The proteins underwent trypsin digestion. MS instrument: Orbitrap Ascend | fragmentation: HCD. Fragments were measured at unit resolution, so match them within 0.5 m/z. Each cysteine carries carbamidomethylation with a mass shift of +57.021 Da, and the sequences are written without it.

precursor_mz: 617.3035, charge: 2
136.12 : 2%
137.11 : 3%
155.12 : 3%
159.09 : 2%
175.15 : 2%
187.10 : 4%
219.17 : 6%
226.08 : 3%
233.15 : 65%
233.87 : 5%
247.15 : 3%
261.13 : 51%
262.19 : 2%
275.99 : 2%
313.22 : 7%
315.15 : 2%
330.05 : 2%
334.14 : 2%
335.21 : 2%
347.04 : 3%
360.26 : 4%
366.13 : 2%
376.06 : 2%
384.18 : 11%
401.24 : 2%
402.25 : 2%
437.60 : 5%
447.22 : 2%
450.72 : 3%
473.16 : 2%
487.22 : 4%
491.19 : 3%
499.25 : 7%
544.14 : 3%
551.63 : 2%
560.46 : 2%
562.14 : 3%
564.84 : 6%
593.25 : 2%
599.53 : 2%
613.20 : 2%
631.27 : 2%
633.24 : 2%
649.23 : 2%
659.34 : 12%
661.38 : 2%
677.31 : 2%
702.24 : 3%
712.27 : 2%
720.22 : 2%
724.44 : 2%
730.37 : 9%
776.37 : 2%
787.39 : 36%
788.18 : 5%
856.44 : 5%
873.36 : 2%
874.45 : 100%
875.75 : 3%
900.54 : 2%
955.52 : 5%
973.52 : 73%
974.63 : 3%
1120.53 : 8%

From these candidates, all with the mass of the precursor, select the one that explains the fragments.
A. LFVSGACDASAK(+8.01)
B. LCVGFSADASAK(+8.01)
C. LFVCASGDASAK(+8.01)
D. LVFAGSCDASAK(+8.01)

Answer: A
Series b and y, matched ions: 19 for A, 8 for B, 13 for C and 13 for D.

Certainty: secure
Annotated peaks:
137.11 → y1-H2O
155.12 → y1
226.08 → y2
233.15 → a2
261.13 → b2
313.22 → y3
360.26 → b3
384.18 → y4
447.22 → b4
499.25 → y5
659.34 → y6
730.37 → y7
787.39 → y8
856.44 → y9-H2O
874.45 → y9
955.52 → y10-H2O
973.52 → y10
974.63 → y10 M+1
1120.53 → y11